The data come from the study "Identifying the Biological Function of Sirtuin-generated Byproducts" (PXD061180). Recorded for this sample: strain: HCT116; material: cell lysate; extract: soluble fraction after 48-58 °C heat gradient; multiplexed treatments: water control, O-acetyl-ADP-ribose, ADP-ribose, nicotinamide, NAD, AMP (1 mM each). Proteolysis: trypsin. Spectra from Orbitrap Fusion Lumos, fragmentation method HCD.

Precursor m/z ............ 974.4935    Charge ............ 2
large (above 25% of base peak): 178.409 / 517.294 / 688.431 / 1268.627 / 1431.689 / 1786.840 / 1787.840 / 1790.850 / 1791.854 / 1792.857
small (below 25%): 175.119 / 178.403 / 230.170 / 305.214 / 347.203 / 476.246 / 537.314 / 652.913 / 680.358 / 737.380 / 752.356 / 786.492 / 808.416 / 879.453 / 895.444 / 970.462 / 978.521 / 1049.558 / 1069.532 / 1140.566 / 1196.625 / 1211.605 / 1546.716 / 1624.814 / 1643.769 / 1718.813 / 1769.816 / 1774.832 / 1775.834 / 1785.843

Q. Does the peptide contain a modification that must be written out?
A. Yes, the peptide carries a TMTpro tag on the N-terminus.

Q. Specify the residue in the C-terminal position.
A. Arginine (R)

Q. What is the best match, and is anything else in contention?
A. (tmtpro)-PDYGAAVAFFEETAR (very high, 99%)

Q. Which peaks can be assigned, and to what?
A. {"y1": 175.119, "y3": 347.203, "y4": 476.246, "y6": 752.356, "y8": 970.462, "y9": 1069.532, "y10": 1140.566, "y11": 1211.605, "y12": 1268.627, "y13": 1431.689, "y14": 1546.716, "b2": 517.294, "b3": 680.358, "b4": 737.380, "b5": 808.416, "b6": 879.453, "b7": 978.521, "b8": 1049.558, "b9": 1196.625, "intact tag": 305.214}